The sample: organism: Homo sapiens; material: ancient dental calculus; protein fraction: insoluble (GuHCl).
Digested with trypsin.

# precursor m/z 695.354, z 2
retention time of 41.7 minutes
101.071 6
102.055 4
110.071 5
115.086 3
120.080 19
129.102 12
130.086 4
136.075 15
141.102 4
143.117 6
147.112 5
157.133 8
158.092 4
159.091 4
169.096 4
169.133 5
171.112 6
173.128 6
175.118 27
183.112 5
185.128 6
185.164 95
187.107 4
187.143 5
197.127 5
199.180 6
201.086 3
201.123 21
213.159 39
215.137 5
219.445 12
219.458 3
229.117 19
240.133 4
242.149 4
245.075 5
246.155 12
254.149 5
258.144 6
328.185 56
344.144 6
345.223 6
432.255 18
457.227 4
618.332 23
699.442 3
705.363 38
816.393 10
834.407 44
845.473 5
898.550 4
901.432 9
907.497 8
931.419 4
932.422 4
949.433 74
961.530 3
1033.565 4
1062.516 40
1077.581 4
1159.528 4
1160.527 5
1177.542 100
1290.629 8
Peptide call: VLDLDESWSVAR (prob. 99%)
Intensity explained: 79% | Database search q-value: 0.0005 | Measured neutral mass: 1388.693 Da
Peak annotations: 1177.542 -> y10, 185.164 -> a2, 949.433 -> y8, 328.185 -> b3, 834.407 -> y7, 1062.516 -> y9, 213.159 -> b2, 705.363 -> y6, 175.118 -> y1, 618.332 -> y5, 201.123 -> internal LD-CO, 229.117 -> internal LD, 432.255 -> y4, 246.155 -> y2, 816.393 -> y7-H2O, 1290.629 -> y11, 171.112 -> internal VA, 258.144 -> internal SVA, 344.144 -> internal DLD, 143.117 -> internal VA-CO, 345.223 -> y3, 1160.527 -> y10-H2O M+1, 245.075 -> internal DE, 1159.528 -> y10-H2O, 457.227 -> internal LDLD, 187.107 -> internal SV, 158.092 -> y1-NH3, 102.055 -> immonium E, 159.091 -> immonium W, 169.096 -> internal SV-H2O, 932.422 -> y8-H2O M+1, 931.419 -> y8-H2O, 240.133 -> internal SVA-H2O